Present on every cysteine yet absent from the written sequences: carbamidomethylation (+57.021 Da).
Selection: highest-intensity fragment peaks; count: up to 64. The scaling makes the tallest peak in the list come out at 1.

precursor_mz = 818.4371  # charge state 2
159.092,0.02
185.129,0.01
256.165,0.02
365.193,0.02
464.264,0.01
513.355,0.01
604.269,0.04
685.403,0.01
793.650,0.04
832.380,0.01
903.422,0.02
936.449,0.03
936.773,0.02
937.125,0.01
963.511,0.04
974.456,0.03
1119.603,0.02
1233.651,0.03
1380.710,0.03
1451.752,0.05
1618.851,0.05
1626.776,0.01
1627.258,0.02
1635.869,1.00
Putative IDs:
  ALAFNGVMFGDRPLK (prob. 0.90)
Modifications: none; Formula: C75H118N20O19S; Theoretical neutral mass: 1634.8603 Da; Error: -0.4 ppm; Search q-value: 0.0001; Protein: Splicing regulatory glutamine/lysine-rich protein 1 (SREK1, Q8WXA9); Protein positions: 122-136; Species: Homo sapiens; Neutral mass: 1634.860 Da
Identified fragments: {"513.355": "y4", "685.403": "y6", "963.511": "y8", "1119.603": "y10", "1233.651": "y11", "1380.710": "y12", "1451.752": "y13", "185.129": "b2", "256.165": "b3", "1635.869": "prec"}

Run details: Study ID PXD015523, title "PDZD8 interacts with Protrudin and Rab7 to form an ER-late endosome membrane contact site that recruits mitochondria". Taxon: Homo sapiens. The digestion used trypsin. Spectra were acquired on Q Exactive Plus. Peaks come from MaxQuant's processed lists, in which most multiply charged fragments are given as 1+.